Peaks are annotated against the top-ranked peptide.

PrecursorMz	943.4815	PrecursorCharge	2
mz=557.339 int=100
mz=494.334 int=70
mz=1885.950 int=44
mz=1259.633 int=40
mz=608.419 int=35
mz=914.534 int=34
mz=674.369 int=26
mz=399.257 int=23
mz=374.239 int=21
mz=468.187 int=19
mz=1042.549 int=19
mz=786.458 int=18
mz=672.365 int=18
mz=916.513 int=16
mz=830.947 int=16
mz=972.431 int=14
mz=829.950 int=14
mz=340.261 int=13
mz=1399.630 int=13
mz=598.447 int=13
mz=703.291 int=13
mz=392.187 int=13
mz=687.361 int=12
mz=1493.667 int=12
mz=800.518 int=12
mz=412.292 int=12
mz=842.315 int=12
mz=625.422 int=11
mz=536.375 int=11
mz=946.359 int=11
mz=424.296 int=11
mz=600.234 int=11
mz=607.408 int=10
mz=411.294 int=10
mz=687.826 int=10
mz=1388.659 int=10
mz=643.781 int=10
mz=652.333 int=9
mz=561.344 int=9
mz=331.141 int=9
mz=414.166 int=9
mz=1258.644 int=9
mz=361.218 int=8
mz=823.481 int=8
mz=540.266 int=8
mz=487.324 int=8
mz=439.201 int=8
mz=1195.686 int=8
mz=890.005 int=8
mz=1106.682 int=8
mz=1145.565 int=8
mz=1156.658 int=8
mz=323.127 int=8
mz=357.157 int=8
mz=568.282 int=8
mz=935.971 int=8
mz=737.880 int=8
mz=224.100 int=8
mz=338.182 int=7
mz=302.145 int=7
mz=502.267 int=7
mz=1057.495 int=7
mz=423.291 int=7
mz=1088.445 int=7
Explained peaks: 374.239 y(3); 487.324 y(4); 914.534 y(8); 1156.658 y(10); 972.431 b(9); 1399.630 b(13); 468.187 b(5)-NH3; 842.315 b(8)-NH3; 1885.950 precursor
Call: GPMQAMNEIDAQLLLNK - strong
Mods: none
Elemental formula: C80H136N22O26S2
Calculated mass: 1884.9438 Da
Bonds covered: 4 of 16
Taxon: Mus musculus
Measured neutral mass: 1884.948 Da
Order not fixed by the main ion series: G1-N7, E8-I9, D10-L13, L15-K17

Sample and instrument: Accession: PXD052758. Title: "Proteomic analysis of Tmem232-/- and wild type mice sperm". Source organism: Mus musculus. Sample conditions: material: sperm from caudal epididymis; time: 8 weeks old; multiplexed genotypes: Tmem232 knockout and wild type. The enzyme used for digestion was trypsin. Spectra from timsTOF Pro. Where isotope peaks gave a fragment's charge, it was converted to its singly charged m/z.